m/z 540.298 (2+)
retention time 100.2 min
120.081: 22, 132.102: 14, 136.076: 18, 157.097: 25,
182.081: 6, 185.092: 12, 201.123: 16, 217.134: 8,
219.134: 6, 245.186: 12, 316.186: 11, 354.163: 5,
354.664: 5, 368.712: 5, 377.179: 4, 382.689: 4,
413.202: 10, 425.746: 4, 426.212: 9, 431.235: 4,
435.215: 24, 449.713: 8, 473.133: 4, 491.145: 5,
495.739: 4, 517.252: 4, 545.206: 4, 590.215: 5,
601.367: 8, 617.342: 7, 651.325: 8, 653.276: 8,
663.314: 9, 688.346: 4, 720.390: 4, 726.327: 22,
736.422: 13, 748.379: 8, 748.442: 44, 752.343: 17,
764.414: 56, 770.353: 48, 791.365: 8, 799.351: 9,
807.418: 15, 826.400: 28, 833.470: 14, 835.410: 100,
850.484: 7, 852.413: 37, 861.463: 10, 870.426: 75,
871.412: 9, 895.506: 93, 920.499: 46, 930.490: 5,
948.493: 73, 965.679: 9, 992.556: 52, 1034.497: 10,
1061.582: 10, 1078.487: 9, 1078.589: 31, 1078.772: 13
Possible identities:
#1 SPFFREALL	99%
Formula: C52H78N12O13; Monoisotopic mass: 1078.5811 Da; Share of listed intensity explained: 45%; Bond coverage: 7 of 8; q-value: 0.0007; Organism: Homo sapiens
Marked peaks:
120.081: 22 (imm F), 132.102: 14 (y1+), 136.076: 18 (?), 157.097: 25 (a2+),
182.081: 6 (?), 185.092: 12 (b2+), 201.123: 16 (?), 217.134: 8 (?),
219.134: 6 (?), 245.186: 12 (y2+), 316.186: 11 (?), 354.163: 5 (?),
354.664: 5 (?), 368.712: 5 (?), 377.179: 4 (?), 382.689: 4 (b6++),
413.202: 10 (?), 425.746: 4 (?), 426.212: 9 (?), 431.235: 4 (?),
435.215: 24 (?), 449.713: 8 (?), 473.133: 4 (?), 491.145: 5 (?),
495.739: 4 (?), 517.252: 4 (?), 545.206: 4 (?), 590.215: 5 (?),
601.367: 8 (y5+), 617.342: 7 (?), 651.325: 8 (?), 653.276: 8 (?),
663.314: 9 (?), 688.346: 4 (?), 720.390: 4 (?), 726.327: 22 (?),
736.422: 13 (?), 748.379: 8 (PFFREA internal), 748.442: 44 (y6+), 752.343: 17 (?),
764.414: 56 (?), 770.353: 48 (?), 791.365: 8 (?), 799.351: 9 (?),
807.418: 15 (a7+), 826.400: 28 (?), 833.470: 14 (?), 835.410: 100 (b7+),
850.484: 7 (?), 852.413: 37 (?), 861.463: 10 (?), 870.426: 75 (?),
871.412: 9 (?), 895.506: 93 (y7+), 920.499: 46 (a8+), 930.490: 5 (b8-H2O+),
948.493: 73 (b8+), 965.679: 9 (?), 992.556: 52 (y8+), 1034.497: 10 (?),
1061.582: 10 (?), 1078.487: 9 (?), 1078.589: 31 (?), 1078.772: 13 (?)

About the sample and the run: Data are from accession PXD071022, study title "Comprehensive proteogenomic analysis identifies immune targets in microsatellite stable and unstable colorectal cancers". The sample was taken from Homo sapiens. Sample details: material: primary tumor tissue (colon); clinical group: colorectal adenocarcinoma; extract: HLA class I peptides (W6/32 immunoprecipitation). Data were acquired on peptides that had not been treated with a protease. Data acquired on Orbitrap Ascend.